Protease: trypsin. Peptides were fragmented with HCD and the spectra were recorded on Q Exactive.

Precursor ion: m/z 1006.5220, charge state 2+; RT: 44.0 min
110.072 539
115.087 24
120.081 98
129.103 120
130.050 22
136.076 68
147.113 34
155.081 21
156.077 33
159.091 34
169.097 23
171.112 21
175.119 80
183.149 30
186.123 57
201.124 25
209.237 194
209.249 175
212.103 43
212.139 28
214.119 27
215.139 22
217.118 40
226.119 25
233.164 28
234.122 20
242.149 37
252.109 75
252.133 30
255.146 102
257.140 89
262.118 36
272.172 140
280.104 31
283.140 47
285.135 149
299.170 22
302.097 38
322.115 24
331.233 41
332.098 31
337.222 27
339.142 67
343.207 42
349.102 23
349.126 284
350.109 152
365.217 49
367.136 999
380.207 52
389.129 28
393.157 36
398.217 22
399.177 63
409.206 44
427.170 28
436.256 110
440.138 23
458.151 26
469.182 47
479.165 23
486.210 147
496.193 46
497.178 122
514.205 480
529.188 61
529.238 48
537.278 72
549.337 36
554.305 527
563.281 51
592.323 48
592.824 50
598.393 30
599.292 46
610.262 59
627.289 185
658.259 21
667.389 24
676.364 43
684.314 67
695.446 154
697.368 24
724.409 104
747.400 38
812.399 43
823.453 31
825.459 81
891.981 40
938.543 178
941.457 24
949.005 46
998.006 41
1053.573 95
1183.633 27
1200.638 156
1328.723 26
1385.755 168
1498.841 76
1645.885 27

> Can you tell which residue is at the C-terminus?
Residue: arginine (R).

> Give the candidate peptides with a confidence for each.
* DNHFLGKFDLTGIPNAPR, 0.99

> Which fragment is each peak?
110.072 (Imm-H), 120.081 (Imm-F), 169.097 (AP internal), 171.112 (LG internal), 175.119 (y(1)), 186.123 (GK internal), 212.103 (PN internal), 215.139 (LT internal), 252.109 (NH internal), 255.146 (y(2)-NH3), 257.140 (HF-CO internal), 272.172 (y(2)), 283.140 (PNA internal), 285.135 (HF internal), 339.142 (a(3)), 343.207 (y(3)), 349.126 (b(3)-H2O), 350.109 (b(3)-NH3), 367.136 (b(3)), 398.217 (HFL internal), 399.177 (NHF internal), 486.210 (a(4)), 496.193 (b(4)-H2O), 497.178 (b(4)-NH3), 514.205 (b(4)), 529.238 (b(9)-NH3²⁺), 537.278 (y(5)-NH3), 554.305 (y(5)), 599.292 (a(5)), 610.262 (b(5)-NH3), 627.289 (b(5)), 667.389 (y(6)), 684.314 (b(6)), 724.409 (y(7)), 812.399 (b(7)), 823.453 (y(15)²⁺), 825.459 (y(8)), 891.981 (y(16)²⁺), 938.543 (y(9)), 941.457 (b(8)-H2O), 949.005 (y(17)²⁺), 998.006 (prec-NH3²⁺), 1053.573 (y(10)), 1200.638 (y(11)), 1328.723 (y(12)), 1385.755 (y(13)), 1498.841 (y(14))

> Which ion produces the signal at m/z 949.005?
Identity of m/z 949.005: y(17)²⁺ - the last 17 residues (NHFLGKFDLTGIPNAPR), charge 2+.

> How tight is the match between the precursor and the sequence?
The computed m/z is 1006.5211; the error is therefore +0.9 ppm.